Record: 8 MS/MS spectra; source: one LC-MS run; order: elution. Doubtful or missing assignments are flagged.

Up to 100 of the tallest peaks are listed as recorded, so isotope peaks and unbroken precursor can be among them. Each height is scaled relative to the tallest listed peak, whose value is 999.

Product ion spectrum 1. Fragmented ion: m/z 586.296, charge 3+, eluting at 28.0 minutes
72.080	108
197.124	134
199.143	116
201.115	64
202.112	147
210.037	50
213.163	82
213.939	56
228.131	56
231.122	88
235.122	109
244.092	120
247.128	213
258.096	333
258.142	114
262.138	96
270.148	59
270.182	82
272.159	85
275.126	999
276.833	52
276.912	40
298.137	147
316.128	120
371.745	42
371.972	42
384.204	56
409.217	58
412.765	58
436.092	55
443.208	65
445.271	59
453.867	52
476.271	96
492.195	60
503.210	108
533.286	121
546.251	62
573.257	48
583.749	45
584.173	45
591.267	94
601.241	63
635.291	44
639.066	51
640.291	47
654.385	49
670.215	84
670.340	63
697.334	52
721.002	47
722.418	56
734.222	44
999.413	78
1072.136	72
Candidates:
#1 HHPAEFTPAVHASLDK - likely, 70%
#2 other - long shot, 30%
Precursor neutral mass: 1755.866 Da
Annotation: 72.080 = imm V; 247.128 = a2; 258.142 = y5-H2O++; 262.138 = y2; 272.159 = internal ASL; 275.126 = b2; 298.137 = internal PAE; 409.217 = internal HASL; 443.208 = b4; 533.286 = y5; 546.251 = internal PAEFT; 670.340 = y6

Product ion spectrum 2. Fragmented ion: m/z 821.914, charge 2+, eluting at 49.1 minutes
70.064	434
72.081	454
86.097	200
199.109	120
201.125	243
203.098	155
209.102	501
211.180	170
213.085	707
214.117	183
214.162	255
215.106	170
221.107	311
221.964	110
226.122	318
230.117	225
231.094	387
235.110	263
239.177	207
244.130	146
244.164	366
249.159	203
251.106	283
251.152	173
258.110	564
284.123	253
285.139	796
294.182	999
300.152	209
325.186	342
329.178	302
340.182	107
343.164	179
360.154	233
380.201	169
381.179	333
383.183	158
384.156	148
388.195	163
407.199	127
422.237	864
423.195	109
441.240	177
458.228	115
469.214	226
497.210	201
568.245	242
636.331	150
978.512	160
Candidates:
#1 PAPDFHATAVVDGAFK - toss-up, 55%
#2 other - toss-up, 45%
Precursor neutral mass: 1641.813 Da
Annotation: 70.064 = imm P; 72.081 = imm V; 244.130 = internal ATA; 284.123 = internal APD; 294.182 = y2; 360.154 = internal PDF; 381.179 = b4; 422.237 = y4; 497.210 = internal PDFH; 568.245 = internal PDFHA; 636.331 = y6; 978.512 = y10

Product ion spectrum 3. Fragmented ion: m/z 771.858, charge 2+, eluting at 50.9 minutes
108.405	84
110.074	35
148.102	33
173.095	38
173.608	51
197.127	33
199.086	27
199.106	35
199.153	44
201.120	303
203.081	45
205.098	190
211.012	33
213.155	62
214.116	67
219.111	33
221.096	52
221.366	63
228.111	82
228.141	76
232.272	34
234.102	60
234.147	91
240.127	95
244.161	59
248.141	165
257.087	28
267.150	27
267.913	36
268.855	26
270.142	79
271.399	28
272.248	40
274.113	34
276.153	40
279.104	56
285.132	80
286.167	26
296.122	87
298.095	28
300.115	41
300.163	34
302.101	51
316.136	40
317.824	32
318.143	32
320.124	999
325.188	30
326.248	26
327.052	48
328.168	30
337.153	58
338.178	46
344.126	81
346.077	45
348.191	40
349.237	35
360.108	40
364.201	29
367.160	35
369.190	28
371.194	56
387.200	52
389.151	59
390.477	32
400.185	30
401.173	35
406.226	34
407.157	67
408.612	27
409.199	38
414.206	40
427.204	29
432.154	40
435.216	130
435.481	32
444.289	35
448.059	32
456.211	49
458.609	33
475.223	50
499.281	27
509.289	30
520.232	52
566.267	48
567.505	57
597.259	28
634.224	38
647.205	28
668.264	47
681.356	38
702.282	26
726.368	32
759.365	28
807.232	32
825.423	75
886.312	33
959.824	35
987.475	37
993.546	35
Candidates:
#1 FGDLSSADAIMSNSK - near certain, 98%
Formula: C64H103N17O25S
Precursor neutral mass: 1541.701 Da
Termini: one end was not made by the enzyme
Annotation: 205.098 = b2; 234.147 = y2; 320.124 = b3; 348.191 = y3; 371.194 = internal ADAI; 435.216 = y4; 520.232 = b5; 566.267 = y5

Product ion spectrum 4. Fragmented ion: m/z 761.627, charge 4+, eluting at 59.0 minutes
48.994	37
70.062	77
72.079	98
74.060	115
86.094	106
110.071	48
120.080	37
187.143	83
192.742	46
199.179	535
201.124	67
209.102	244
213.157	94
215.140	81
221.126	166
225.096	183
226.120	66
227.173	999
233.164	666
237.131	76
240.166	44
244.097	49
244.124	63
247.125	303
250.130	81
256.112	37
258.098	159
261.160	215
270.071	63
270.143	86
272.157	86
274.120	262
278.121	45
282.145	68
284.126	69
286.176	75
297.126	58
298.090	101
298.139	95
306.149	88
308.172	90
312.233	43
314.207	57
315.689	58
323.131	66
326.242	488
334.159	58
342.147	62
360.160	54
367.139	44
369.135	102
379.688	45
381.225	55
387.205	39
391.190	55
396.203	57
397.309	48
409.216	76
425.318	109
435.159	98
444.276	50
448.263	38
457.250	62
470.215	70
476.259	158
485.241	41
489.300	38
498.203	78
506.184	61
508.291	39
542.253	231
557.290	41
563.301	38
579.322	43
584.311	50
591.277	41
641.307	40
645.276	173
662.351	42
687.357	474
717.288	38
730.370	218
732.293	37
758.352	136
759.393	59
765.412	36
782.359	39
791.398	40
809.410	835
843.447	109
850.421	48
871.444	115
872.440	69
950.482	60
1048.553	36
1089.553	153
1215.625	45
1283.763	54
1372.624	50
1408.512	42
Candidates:
#1 FLSHC(cam)LLVTLAC(cam)HHPAEFTPAVHASLD - very likely, 90%
Formula: C137H207N37O38S2
Precursor neutral mass: 3042.479 Da
Termini: one end was not made by the enzyme
Annotation: 70.062 = imm P; 72.079 = imm V; 74.060 = imm T; 86.094 = imm L/I; 110.071 = imm H; 120.080 = imm F; 233.164 = a2; 247.125 = y2; 261.160 = b2; 270.143 = internal TPA; 272.157 = internal ASL; 286.176 = internal TLA; 298.139 = internal PAE; 308.172 = internal AVH; 314.207 = internal LVT; 326.242 = internal LLV; 334.159 = y3; 379.688 = b6++; 387.205 = internal C(cam)LL; 396.203 = y8-H2O++; 409.216 = internal HASL; 457.250 = a4; 476.259 = internal PAVHA; 485.241 = b4; 542.253 = y5; 645.276 = b5; 730.370 = a6; 758.352 = b6; 791.398 = y8-H2O; 809.410 = y8; 843.447 = a7; 871.444 = b7; 872.440 = b7 iso1

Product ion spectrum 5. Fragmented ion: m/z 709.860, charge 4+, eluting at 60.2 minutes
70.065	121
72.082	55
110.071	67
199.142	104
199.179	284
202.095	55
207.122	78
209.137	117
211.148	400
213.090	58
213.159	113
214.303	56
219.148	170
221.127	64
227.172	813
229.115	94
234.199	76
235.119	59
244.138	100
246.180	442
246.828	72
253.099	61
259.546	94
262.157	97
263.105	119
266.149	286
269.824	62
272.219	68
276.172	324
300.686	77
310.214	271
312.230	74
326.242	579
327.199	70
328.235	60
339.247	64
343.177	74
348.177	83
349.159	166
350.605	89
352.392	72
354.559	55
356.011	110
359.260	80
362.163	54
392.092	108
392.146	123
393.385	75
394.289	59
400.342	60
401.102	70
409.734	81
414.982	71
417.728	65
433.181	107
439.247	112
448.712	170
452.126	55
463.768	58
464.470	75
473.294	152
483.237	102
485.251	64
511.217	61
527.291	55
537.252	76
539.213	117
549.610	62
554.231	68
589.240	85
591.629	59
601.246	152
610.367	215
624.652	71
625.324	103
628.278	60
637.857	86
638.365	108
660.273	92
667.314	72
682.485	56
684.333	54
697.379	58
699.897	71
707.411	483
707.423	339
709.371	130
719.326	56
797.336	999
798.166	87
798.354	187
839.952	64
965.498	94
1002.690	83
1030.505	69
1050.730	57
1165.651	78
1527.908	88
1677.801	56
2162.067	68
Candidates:
#1 PPAC(cam)YAHVFDEFKPLVEEPHNLVK - near certain, 99%
Formula: C132H194N32O36S
Precursor neutral mass: 2835.411 Da
Termini: one end was not made by the enzyme
Annotation: 70.065 = imm P; 72.082 = imm V; 110.071 = imm H; 246.180 = y2; 266.149 = b3; 310.214 = internal PLV; 327.199 = internal NLV; 349.159 = internal PHN; 359.260 = y3; 392.146 = internal FDE; 409.734 = y7-H2O++; 448.712 = b8++; 539.213 = internal FDEF; 589.240 = b5; 591.629 = b15+++; 610.367 = y5; 624.652 = b16+++; 637.857 = y11++; 638.365 = y11++ iso1; 660.273 = b6; 707.423 = y6; 797.336 = b7; 839.952 = y14++; 965.498 = y8

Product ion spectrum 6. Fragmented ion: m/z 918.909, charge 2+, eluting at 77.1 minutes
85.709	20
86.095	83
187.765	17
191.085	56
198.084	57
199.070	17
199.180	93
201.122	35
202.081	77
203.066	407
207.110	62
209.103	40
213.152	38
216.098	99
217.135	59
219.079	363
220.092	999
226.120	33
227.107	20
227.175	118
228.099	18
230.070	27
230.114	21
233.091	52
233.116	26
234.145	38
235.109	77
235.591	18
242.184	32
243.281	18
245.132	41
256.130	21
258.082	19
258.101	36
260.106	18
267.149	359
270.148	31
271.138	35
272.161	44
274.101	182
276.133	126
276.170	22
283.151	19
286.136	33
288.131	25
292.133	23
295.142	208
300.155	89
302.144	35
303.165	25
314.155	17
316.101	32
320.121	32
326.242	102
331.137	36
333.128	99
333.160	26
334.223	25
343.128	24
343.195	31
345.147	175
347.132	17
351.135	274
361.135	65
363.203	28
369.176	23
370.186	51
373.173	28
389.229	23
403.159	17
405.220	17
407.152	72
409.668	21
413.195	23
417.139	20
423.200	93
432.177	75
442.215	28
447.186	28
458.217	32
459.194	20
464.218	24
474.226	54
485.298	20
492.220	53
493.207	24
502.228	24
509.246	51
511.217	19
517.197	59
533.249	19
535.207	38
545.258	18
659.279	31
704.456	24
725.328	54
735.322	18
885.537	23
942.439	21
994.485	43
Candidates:
#1 FFQSFGDLSSADAIMSN - likely, 75%
#2 other - long shot, 25%
Precursor neutral mass: 1835.803 Da
Annotation: 86.095 = imm L/I; 191.085 = internal MS-CO; 201.122 = internal LS; 202.081 = y2-H2O; 203.066 = y2-NH3; 216.098 = internal QS; 217.135 = internal IM-CO; 219.079 = internal MS; 220.092 = y2; 235.109 = internal SF; 245.132 = internal IM; 267.149 = a2; 274.101 = internal SAD; 276.133 = internal FQ; 295.142 = b2; 300.155 = internal DAI; 333.128 = y3-H2O; 351.135 = y3; 361.135 = internal SSAD; 373.173 = internal GDLS; 423.200 = b3; 447.186 = y4-NH3; 464.218 = y4; 492.220 = b4-H2O; 493.207 = b4-NH3; 942.439 = b8

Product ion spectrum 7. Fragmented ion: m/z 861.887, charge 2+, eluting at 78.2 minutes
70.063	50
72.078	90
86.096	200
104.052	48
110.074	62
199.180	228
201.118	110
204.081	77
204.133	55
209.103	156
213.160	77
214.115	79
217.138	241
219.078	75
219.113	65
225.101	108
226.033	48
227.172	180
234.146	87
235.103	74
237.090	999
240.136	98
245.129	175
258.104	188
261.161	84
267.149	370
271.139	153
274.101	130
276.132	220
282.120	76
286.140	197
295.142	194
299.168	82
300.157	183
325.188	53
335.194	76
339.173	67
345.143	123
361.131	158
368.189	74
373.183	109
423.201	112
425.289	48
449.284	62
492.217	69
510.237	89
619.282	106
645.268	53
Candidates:
#1 FFQSFGDLSSADAIMS - likely, 70%
#2 other - long shot, 30%
Precursor neutral mass: 1721.759 Da
Annotation: 86.096 = imm L/I; 104.052 = imm M; 219.078 = y2-H2O; 237.090 = y2; 267.149 = a2; 274.101 = internal SAD; 286.140 = internal GDL; 295.142 = b2; 300.157 = internal DAI; 345.143 = internal SADA; 423.201 = b3; 492.217 = b4-H2O; 510.237 = b4

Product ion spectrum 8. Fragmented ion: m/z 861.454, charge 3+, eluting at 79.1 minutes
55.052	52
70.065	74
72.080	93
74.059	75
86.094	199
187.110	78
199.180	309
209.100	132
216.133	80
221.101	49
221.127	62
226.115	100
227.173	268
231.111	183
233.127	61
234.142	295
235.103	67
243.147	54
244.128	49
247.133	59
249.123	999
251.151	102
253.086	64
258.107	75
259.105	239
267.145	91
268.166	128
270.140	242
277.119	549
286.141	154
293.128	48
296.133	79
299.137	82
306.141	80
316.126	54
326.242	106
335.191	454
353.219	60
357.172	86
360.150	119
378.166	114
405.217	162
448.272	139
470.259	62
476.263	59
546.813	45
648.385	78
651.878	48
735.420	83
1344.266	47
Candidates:
#1 EFTPAVHASLDKFFSAVSTVLTSK - very likely, 90%
Formula: C119H184N28O36
Precursor neutral mass: 2581.340 Da
Termini: one end was not made by the enzyme
Annotation: 70.065 = imm P; 72.080 = imm V; 74.059 = y1++; 86.094 = imm L/I; 209.100 = internal HA; 216.133 = y2-H2O; 234.142 = y2; 244.128 = internal DK; 249.123 = a2; 259.105 = b2-H2O; 270.140 = internal TPA; 277.119 = b2; 296.133 = internal HAS; 306.141 = internal FSA; 335.191 = y3; 360.150 = b3-H2O; 378.166 = b3; 448.272 = y4; 648.385 = y6; 735.420 = y7

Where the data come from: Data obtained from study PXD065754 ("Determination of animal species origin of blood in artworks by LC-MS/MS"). The proteins had been digested by trypsin. Analysis was carried out on timsTOF HT.